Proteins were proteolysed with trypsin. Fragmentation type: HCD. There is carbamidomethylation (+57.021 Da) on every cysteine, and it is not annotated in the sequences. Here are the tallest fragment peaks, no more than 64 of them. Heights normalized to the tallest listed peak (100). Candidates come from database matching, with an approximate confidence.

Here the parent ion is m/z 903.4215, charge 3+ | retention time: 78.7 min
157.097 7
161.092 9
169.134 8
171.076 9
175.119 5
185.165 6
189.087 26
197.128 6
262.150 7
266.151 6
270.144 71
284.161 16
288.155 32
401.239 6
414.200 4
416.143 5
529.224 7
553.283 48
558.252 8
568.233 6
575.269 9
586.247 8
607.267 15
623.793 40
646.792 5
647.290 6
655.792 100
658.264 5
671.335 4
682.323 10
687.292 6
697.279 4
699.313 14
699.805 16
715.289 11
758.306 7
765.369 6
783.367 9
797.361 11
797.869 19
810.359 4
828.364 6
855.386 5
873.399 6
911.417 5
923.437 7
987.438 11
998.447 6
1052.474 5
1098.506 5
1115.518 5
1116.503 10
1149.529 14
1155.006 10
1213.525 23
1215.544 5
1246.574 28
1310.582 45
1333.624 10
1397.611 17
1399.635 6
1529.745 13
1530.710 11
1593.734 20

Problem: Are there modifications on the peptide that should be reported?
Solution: Yes, it is modified: oxidation on M20.

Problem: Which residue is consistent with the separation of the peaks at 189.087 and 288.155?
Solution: The residue mass of valine (V) is 99.068, which matches the gap of 99.068.

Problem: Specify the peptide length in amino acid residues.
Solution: 27 amino acid residues.

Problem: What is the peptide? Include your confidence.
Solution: TSVLGGGEDGIEPVSPPEGM[Oxidation]TEPGHSR, firm, 99%

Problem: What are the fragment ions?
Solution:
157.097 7 ?
161.092 9 a2
169.134 8 int. PV-CO
171.076 9 b2-H2O
175.119 5 y1
185.165 6 ?
189.087 26 b2
197.128 6 int. PV
262.150 7 y2
266.151 6 int. PVS-H2O
270.144 71 b3-H2O
284.161 16 int. PVS
288.155 32 b3
401.239 6 b4
414.200 4 ?
416.143 5 ?
529.224 7 ?
553.283 48 y5
558.252 8 ?
568.233 6 ?
575.269 9 y11-CH4SO^2
586.247 8 ?
607.267 15 y11^2
623.793 40 y12-CH4SO^2
646.792 5 y12-H2O^2
647.290 6 y12-H2O^2+i
655.792 100 y12^2
658.264 5 ?
671.335 4 ?
682.323 10 y6
687.292 6 ?
697.279 4 ?
699.313 14 y13^2
699.805 16 ?
715.289 11 ?
758.306 7 ?
765.369 6 y7-H2O
783.367 9 y7
797.361 11 y15^2
797.869 19 y15^2+i
810.359 4 ?
828.364 6 ?
855.386 5 b10-H2O
873.399 6 b10
911.417 5 ?
923.437 7 y9-CH4SO
987.438 11 y9
998.447 6 ?
1052.474 5 y10-CH4SO
1098.506 5 ?
1115.518 5 b12
1116.503 10 ?
1149.529 14 y11-CH4SO
1155.006 10 ?
1213.525 23 y11
1215.544 5 ?
1246.574 28 y12-CH4SO
1310.582 45 y12
1333.624 10 ?
1397.611 17 y13
1399.635 6 ?
1529.745 13 ?
1530.710 11 ?
1593.734 20 y15

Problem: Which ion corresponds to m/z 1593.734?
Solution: At m/z 1593.734: y15, corresponding to the last 15 residues (PVSPPEGMTEPGHSR), charge 1+.

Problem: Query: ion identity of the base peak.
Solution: What appears at m/z 655.792 is y12^2, namely the last 12 residues (PPEGMTEPGHSR), charge 2+.